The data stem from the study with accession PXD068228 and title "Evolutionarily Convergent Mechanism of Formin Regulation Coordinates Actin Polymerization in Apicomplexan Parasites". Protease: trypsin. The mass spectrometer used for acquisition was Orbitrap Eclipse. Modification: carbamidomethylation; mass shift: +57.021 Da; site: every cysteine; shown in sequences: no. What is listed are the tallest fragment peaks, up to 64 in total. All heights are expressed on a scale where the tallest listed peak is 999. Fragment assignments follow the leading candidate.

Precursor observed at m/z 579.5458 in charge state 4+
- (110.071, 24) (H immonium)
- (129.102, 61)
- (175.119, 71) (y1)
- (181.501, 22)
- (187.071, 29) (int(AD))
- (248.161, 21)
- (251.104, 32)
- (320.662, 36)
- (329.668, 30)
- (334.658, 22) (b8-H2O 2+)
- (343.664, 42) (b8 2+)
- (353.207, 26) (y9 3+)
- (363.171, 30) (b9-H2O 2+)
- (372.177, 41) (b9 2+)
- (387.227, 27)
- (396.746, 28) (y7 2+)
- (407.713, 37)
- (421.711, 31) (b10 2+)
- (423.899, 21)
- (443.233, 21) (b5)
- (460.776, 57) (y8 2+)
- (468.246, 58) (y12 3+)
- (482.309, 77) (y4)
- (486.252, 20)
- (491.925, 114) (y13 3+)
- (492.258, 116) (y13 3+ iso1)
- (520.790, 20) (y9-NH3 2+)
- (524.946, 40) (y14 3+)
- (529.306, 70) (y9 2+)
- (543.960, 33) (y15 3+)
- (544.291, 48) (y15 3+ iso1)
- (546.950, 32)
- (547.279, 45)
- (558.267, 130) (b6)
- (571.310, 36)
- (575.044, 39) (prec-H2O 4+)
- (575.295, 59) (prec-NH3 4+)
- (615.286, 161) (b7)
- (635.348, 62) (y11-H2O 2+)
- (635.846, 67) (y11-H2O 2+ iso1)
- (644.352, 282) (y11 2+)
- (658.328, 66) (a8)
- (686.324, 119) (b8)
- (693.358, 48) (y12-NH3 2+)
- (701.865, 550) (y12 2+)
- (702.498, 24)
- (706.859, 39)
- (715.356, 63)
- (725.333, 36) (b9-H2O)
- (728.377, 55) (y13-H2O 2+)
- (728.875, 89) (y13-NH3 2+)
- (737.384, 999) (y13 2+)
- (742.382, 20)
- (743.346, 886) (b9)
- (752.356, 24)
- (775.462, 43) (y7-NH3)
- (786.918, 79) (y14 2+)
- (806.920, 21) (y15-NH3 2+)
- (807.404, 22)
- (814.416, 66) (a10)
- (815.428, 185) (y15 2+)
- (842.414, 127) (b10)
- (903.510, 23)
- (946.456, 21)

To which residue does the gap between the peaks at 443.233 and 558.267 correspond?
The distance between the peaks is 115.034, which fits the residue mass of aspartate (D), 115.027.

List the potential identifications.
GRGTADGAGVADETHQGPRPPLR (prob. 99%)